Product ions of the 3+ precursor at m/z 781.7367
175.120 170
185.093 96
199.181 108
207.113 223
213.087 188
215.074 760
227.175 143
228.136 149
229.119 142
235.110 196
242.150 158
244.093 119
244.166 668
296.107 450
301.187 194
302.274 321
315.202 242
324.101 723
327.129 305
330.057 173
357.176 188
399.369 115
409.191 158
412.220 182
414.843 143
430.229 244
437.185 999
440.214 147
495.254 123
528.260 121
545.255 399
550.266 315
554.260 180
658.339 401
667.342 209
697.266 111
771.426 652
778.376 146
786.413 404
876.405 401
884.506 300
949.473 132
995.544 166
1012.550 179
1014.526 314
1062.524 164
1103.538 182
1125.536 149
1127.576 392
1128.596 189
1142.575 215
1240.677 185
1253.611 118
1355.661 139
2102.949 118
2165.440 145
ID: C[Carbamidomethyl]YILPDNLNLDQLLIDDAPK
Probability: 0.99
Mods: carbamidomethylation on C1
Elemental formula: C104H167N25O34S
Calculated mass: 2342.1828 Da
Precursor mass error: +2.3 ppm
Order not fixed by the main ion series: C1-Y2, P5-N9, L10-Q12, P19-K20
Fragment ions:
175.120 170 ?
185.093 96 int PD-CO
199.181 108 int IL-CO
207.113 223 ?
213.087 188 int PD
215.074 760 ?
227.175 143 int IL
228.136 149 int NL
229.119 142 int LD
235.110 196 ?
242.150 158 int QL
244.093 119 int DQ
244.166 668 y2
296.107 450 a2
301.187 194 ?
302.274 321 ?
315.202 242 y3
324.101 723 b2
327.129 305 int PDN
330.057 173 ?
357.176 188 int LDQ
399.369 115 ?
409.191 158 a3
412.220 182 y4-H2O
414.843 143 ?
430.229 244 y4
437.185 999 b3
440.214 147 int LPDN
495.254 123 ?
528.260 121 ?
545.255 399 y5
550.266 315 b4
554.260 180 int PDNLN
658.339 401 y6
667.342 209 int PDNLNL
697.266 111 ?
771.426 652 y7
778.376 146 ?
786.413 404 ?
876.405 401 ?
884.506 300 y8
949.473 132 ?
995.544 166 y9-NH3
1012.550 179 ?
1014.526 314 ?
1062.524 164 ?
1103.538 182 ?
1125.536 149 ?
1127.576 392 ?
1128.596 189 ?
1142.575 215 ?
1240.677 185 y11
1253.611 118 ?
1355.661 139 ?
2102.949 118 ?
2165.440 145 ?

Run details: The sample under study is from Ectocarpus siliculosus. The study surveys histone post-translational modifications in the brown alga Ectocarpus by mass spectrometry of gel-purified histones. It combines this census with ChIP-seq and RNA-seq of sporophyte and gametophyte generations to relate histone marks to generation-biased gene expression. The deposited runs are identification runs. The sample: strain: Ec32; material: histones from isolated nuclei; extract: acid-extracted histones, SDS-PAGE gel band, protease digest. The digesting enzyme was trypsin. These are HCD spectra acquired on Q Exactive HF-X.